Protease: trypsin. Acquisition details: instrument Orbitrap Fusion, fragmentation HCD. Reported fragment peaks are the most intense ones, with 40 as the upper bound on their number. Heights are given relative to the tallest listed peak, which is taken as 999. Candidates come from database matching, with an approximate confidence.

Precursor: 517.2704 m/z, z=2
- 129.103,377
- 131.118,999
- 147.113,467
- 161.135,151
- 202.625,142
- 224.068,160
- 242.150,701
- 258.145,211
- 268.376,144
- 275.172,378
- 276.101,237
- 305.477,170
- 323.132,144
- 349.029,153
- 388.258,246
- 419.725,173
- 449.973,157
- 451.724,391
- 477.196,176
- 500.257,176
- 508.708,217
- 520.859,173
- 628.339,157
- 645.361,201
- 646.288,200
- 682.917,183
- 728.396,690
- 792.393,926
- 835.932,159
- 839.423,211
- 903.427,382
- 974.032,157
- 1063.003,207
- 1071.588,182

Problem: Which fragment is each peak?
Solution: 147.113 = y1, 275.172 = y2, 388.258 = y3, 645.361 = y5, 792.393 = y6, 242.150 = b2, 646.288 = b5, 129.103 = y1-18, 258.145 = y2-17, 728.396 = y6-64, 903.427 = y7-17, 451.724 = y7-18^2+, 276.101 = internal QM[Oxidation]

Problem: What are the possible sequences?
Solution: LQM[Oxidation]QELQK, probability 99%

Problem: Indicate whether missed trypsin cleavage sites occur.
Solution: Zero.